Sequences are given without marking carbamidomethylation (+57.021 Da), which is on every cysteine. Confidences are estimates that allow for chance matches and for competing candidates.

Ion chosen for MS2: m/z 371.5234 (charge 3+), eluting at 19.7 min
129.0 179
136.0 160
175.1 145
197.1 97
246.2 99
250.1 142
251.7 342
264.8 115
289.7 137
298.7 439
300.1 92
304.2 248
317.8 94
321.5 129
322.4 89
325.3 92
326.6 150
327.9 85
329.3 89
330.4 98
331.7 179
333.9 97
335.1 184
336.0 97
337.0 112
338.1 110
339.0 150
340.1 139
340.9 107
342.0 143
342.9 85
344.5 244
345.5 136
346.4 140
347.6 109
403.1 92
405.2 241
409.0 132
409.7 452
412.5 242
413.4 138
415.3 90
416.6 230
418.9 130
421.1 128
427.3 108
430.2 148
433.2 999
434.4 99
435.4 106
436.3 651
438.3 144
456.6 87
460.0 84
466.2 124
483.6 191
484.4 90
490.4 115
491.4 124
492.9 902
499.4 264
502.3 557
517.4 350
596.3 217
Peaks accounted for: 175.1 is y1, 304.2 is y2, 433.2 is y3, 596.3 is y4, 298.7 is y4++, 436.3 is y7++, 492.9 is y8++, 329.3 is b3, 517.4 is b5, 405.2 is b7++, 136.0 is imm Y
First choice: KISTSYEER - 99%
Modified residues: none
Chemical formula: C47H77N13O18
Theoretical neutral mass: 1111.5510 Da
Precursor mass error: -2.3 ppm
Intensity explained: 36%
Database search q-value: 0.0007
Precursor neutral mass: 1111.548 Da

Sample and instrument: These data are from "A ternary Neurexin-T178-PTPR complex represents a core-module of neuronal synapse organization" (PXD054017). The study covers Mus musculus and Rattus norvegicus. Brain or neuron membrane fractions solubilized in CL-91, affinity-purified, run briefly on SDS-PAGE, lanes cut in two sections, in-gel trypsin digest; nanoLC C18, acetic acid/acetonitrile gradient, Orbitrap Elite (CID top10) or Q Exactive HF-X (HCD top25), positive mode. Recorded for this sample: material: brain membrane fraction; treatment: affinity purification with anti-RTN4R; method: Orbitrap Elite, CID top10. The protease used was trypsin. Fragments were measured at unit resolution, so match them within 0.5 m/z.